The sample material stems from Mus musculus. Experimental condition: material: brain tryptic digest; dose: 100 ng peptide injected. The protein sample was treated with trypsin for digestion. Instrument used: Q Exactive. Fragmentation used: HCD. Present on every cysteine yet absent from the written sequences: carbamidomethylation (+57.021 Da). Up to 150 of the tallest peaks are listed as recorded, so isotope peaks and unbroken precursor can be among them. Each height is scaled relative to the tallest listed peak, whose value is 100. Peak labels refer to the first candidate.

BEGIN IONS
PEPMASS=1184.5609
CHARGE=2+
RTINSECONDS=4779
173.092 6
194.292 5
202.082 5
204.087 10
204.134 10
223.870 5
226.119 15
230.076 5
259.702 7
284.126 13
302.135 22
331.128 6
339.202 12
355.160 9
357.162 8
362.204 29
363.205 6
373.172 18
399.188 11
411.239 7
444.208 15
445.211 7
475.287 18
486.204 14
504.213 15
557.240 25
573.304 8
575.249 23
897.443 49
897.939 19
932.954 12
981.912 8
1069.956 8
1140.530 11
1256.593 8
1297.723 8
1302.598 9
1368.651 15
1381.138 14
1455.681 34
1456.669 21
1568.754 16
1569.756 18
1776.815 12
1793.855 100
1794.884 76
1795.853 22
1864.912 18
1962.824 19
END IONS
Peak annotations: y2 +GK (204.134); y4 +SA (362.204); y5 +L (475.287); y10 (1140.530); y12 +LD (1368.651); y13 +S (1455.681); y14 +L (1568.754); y16++ +PQ (897.443); y17 +A (1864.912); y17++ (932.954); b2 +AT (173.092); b3 +E (302.135); b4 +A (373.172); b5 +M (504.213); b6 +A (575.249); b3-H2O (284.126); b4-H2O (355.160); b5-H2O (486.204); b6-H2O (557.240); int DN-CO (202.082); int PQ (226.119); int DN (230.076); int PQL (339.202); y4 isotope (363.205); y16++ isotope (897.939); y14 isotope (1569.756)
Top hit: ATEAMAPQLSLDNCYEVLSAGK
Match probability: 0.99
Modified residues: only the fixed ones
Calculated monoisotopic mass: 2367.1086 Da
Precursor error: -0.6 ppm
Share of listed intensity explained: 53%
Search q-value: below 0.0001
From protein: Kelch repeat and BTB domain-containing protein 11 (Kbtbd11, Q8BNW9)
Protein's organism: Mus musculus
Order not fixed by the main ion series: A1-T2, P7-Q8, L11-D12, N13-V17, S19-A20, G21-K22